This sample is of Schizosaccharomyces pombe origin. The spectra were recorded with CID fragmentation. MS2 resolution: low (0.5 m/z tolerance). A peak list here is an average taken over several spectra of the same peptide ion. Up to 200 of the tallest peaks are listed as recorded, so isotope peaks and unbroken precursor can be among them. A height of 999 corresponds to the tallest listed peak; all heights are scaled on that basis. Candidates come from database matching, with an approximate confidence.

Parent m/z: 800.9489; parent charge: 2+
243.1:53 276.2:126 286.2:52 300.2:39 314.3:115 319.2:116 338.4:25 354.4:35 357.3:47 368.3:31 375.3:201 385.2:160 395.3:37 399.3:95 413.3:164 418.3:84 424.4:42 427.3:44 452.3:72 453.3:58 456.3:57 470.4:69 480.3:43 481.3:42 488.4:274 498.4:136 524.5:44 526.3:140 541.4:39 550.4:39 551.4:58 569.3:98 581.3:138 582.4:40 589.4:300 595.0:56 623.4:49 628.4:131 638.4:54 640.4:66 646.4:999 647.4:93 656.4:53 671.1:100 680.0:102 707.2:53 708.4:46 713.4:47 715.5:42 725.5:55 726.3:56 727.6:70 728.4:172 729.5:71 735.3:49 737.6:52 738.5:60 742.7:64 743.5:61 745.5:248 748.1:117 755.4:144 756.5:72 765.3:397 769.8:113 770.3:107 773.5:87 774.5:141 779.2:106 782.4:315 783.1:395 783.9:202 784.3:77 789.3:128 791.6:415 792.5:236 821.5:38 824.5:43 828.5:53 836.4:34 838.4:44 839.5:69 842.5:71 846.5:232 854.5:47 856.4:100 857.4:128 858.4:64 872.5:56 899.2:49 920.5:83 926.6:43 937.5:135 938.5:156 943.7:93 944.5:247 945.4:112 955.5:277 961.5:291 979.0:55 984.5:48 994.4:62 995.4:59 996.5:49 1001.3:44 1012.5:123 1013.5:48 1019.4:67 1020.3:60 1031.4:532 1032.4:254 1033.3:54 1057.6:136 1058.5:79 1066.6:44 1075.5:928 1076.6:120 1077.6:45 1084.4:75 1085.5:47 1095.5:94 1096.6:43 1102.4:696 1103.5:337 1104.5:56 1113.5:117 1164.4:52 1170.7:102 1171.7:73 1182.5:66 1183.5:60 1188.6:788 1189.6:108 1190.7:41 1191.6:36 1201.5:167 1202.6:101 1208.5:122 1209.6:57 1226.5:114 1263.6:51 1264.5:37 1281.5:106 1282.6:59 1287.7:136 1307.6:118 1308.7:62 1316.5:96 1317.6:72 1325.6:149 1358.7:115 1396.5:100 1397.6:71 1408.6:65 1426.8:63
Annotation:
  243.1 b2
  276.2 y2
  286.2 a3
  314.3 b3
  357.3 y3-H2O
  375.3 y3
  385.2 a4
  395.3 b4-H2O
  413.3 b4
  470.4 y4-H2O
  488.4 y4
  498.4 a5
  526.3 b5
  589.4 y5
  623.4 b6-NH3
  628.4 y6-H2O
  640.4 b6
  646.4 y6
  647.4 y6+i
  680.0 y13(2+)
  728.4 y7-NH3
  729.5 y7-NH3+i
  745.5 y7
  755.4 b7
  756.5 b7+i
  791.6 precursor-H2O(2+)
  838.4 b8-H2O
  839.5 b8-NH3
  846.5 y8
  856.4 b8
  937.5 b9-H2O
  938.5 b9-NH3
  944.5 y9-NH3
  945.4 y9-NH3+i
  955.5 b9
  961.5 y9
  984.5 a10
  1012.5 b10
  1013.5 b10+i
  1057.6 y10-H2O
  1075.5 y10
  1076.6 y10+i
  1095.5 b11-H2O
  1113.5 b11
  1170.7 y11-H2O
  1188.6 y11
  1189.6 y11+i
  1287.7 y12
  1325.6 b13
  1358.7 y13
  1426.8 b14
Possible peptides: {"IEAVINDTVGTLVTR": 0.99}
Formula: C69H121N19O24
Monoisotopic mass: 1599.8832 Da
Intensity explained: 48%
Protein: Hexokinase-2 (hxk2, P50521)
Organism: Schizosaccharomyces pombe
Order not shown by the fragments: I1-E2